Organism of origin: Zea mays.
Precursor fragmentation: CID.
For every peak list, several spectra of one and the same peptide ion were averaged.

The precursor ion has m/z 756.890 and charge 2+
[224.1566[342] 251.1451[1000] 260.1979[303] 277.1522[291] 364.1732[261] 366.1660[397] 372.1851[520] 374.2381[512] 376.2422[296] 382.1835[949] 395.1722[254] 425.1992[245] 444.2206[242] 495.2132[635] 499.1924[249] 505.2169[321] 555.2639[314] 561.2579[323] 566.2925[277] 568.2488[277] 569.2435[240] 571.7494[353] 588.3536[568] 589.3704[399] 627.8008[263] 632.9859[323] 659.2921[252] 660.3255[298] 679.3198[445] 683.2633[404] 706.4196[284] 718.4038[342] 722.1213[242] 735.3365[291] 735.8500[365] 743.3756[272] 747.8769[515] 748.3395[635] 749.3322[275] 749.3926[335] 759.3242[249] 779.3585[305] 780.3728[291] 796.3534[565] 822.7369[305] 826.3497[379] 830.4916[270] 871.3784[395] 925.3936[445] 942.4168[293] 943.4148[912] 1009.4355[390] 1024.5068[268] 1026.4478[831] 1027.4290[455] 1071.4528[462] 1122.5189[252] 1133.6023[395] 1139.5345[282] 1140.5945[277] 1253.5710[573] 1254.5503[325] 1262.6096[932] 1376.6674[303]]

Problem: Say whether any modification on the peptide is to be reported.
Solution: Negative.

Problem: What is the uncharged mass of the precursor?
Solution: (m/z − 1.00728) × 2 = 1511.765 Da.

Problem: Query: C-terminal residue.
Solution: K = lysine.

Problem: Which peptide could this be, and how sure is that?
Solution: HLMGEDLETLNLK
Probability correct: 99%
Also possible: none

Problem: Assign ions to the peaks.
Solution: b2 (251.1451) | y2 (260.1979) | b3-18 (364.1732) | y3 (374.2381) | b3 (382.1835) | b10-18^2 (561.2579) | y10^2 (566.2925) | b5 (568.2488) | y5 (588.3536) | b6 (683.2633) | p-18^2 (747.8769) | b7 (796.3534) | y7 (830.4916) | b8 (925.3936) | b9 (1026.4478) | b10 (1139.5345) | b11 (1253.5710) | y11 (1262.6096)

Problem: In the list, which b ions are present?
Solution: b2, b3, b5, b6, b7, b8, b9, b10 and b11.

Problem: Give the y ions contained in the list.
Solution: y2, y3, y5, y7, y10 and y11.

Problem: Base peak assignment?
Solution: m/z 251.1451 represents b2, namely the first 2 residues (HL), charge 1+.